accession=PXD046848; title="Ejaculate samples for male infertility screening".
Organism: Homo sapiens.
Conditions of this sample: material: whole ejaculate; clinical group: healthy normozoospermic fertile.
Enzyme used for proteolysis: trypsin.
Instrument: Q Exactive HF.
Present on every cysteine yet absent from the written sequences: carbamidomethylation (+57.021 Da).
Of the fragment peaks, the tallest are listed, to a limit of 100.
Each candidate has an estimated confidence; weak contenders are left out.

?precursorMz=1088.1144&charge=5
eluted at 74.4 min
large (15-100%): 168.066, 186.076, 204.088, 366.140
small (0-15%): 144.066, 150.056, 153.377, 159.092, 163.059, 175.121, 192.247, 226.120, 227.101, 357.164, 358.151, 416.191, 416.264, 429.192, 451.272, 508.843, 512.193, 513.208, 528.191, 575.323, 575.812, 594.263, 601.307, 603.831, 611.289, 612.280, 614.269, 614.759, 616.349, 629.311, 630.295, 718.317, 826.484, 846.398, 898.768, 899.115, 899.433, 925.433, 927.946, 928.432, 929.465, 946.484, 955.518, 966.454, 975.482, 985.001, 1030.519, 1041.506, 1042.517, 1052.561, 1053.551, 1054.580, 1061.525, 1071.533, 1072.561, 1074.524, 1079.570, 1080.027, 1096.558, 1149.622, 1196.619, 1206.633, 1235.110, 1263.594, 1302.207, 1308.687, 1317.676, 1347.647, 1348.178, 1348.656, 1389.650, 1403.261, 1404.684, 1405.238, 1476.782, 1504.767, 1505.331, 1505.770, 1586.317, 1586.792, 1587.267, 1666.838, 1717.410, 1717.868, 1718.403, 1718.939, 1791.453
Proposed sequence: TAGWNVPIGTLRPFLNWTGPPEPIEAAVAR plus an N-glycan near 2206 Da; its composition is open [90%]
Fragment matches: HexNAc fragment oxonium = 144.066, W immonium = 159.092, HexNAc-2H2O oxonium = 168.066, y(1) = 175.121, HexNAc-H2O oxonium = 186.076, HexNAc oxonium = 204.088, internal GWN = 358.151, HexHexNAc oxonium = 366.140, b(4) = 416.191, y(4) = 416.264, internal AGWN = 429.192, HexHexNAcFuc oxonium = 512.193, b(5)-NH3 = 513.208, Hex2HexNAc oxonium = 528.191, y(11)^2 = 575.323, y(12)^2 = 603.831, b(6)-H2O = 611.289, b(6)-NH3 = 612.280, y(6) = 616.349, b(6) = 629.311, y(8) = 826.484, Y2+Fuc^4 = 946.484, y(9) = 955.518, y(10) = 1052.561, y(11) = 1149.622, y(22)^2 = 1196.619, y(12) = 1206.633, Y1^2 = 1717.410